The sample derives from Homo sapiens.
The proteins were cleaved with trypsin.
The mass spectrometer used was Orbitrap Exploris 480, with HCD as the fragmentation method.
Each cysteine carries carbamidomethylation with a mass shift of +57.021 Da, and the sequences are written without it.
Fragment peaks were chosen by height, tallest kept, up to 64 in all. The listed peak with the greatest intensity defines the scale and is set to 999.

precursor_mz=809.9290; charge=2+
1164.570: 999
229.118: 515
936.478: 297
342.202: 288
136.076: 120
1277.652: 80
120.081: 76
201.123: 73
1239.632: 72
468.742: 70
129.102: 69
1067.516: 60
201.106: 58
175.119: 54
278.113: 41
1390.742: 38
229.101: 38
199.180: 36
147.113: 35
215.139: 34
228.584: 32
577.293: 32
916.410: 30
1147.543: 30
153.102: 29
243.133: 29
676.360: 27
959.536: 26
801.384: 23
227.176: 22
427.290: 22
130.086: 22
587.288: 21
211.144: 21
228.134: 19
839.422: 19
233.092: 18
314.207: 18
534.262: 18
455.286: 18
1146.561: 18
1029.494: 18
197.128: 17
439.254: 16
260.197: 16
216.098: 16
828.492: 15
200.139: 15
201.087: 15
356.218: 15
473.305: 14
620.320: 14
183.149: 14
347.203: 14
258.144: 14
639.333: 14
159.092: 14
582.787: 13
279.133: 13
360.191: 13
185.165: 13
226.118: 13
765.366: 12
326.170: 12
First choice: VEILPMPYVTEATR
Reliability: confident
PTMs: none | Matched intensity: 81% | Cleavages seen: 10 of 13 | Order not shown by the fragments: V1-E2, T10-E11, A12-T13
Explained peaks: 136.076 imm(Y), 175.119 y1, 183.149 internal-LP-CO, 199.180 internal-IL-CO, 201.087 internal-EA, 201.106 internal-PM-CO, 201.123 a2, 211.144 internal-LP, 215.139 internal-EI-CO, 227.176 internal-IL, 229.101 internal-PM, 229.118 b2, 243.133 internal-EI, 314.207 a3, 342.202 b3, 347.203 y3, 356.218 internal-EIL, 360.191 internal-PYV, 427.290 a4, 455.286 b4, 468.742 y8++, 534.262 y9++, 577.293 y5, 582.787 y10++, 639.333 y11++, 676.360 y6, 839.422 y7, 936.478 y8, 1067.516 y9, 1146.561 y10-H2O, 1147.543 y10-NH3, 1164.570 y10, 1277.652 y11, 1390.742 y12